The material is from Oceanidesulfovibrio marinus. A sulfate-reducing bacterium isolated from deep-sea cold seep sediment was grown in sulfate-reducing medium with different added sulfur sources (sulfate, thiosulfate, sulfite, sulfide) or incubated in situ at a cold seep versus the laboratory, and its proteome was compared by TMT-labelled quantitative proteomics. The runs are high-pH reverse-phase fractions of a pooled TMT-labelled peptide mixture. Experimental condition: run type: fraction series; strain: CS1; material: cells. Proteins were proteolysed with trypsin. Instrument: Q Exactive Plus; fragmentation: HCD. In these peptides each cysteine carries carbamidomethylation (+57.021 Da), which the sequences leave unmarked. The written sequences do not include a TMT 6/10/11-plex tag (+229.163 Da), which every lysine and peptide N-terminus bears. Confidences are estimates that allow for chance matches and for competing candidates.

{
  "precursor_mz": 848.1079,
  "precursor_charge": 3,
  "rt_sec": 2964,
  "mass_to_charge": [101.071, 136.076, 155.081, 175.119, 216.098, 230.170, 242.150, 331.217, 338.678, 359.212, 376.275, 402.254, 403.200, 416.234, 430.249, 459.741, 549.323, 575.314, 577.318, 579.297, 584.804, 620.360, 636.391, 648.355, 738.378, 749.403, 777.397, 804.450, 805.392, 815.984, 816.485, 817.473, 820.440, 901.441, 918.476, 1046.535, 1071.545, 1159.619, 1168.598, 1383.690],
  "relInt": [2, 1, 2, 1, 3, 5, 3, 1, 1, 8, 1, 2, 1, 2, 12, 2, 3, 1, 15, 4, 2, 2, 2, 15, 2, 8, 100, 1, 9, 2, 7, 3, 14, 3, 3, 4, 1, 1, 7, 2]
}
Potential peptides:
  ADYPELQINTPGIYYGELTR (confidence 99%)
Modified residues: only the fixed ones
Formula: C113[13C]4H177N26[15N]O36
Precursor mass error: +2.5 ppm
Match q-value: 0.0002
Ion assignments: 101.071 [imm. Q]; 136.076 [imm. Y]; 175.119 [y1]; 230.170 [cleaved tag]; 416.234 [b2]; 575.314 [y5]; 579.297 [b3]; 584.804 [y10^2+]; 738.378 [y6]; 777.397 [a5]; 805.392 [b5]; 901.441 [y7]; 918.476 [b6]; 1046.535 [b7]; 1071.545 [y9]; 1159.619 [b8]; 1168.598 [y10]; 1383.690 [y12]